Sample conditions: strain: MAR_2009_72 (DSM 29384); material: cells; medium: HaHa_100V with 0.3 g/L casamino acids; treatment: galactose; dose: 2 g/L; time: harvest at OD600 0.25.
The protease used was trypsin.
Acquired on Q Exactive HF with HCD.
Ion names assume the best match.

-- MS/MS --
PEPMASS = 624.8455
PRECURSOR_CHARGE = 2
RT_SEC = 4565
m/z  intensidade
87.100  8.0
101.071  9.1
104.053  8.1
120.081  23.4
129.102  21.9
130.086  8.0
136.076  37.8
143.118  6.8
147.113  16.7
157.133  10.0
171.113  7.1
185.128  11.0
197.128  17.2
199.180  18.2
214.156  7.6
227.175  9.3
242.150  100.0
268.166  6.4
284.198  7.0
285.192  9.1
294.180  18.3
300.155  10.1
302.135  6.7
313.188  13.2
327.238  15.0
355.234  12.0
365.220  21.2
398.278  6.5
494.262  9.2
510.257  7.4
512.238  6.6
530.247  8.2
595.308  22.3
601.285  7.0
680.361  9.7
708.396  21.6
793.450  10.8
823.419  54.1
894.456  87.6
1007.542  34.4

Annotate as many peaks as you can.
[(147.113, "y1 +K"), (294.180, "y2 +F"), (365.220, "y3 +A"), (494.262, "y4 +E"), (595.308, "y5 +T"), (708.396, "y6 +I"), (823.419, "y7 +D"), (894.456, "y8 +A"), (1007.542, "y9 +L"), (242.150, "b3 +AGL"), (355.234, "b4 +L"), (129.102, "y1-H2O"), (130.086, "y1-NH3"), (101.071, "a2"), (214.156, "a3"), (327.238, "a4"), (143.118, "int GL-CO"), (157.133, "int LA-CO"), (171.113, "int GL"), (185.128, "int LA"), (199.180, "int LL-CO"), (227.175, "int LL"), (284.198, "int GLL"), (300.155, "int LAD"), (302.135, "int TEA"), (120.081, "imm F")]

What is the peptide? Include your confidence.
1. AGLLADITEAFK (0.99)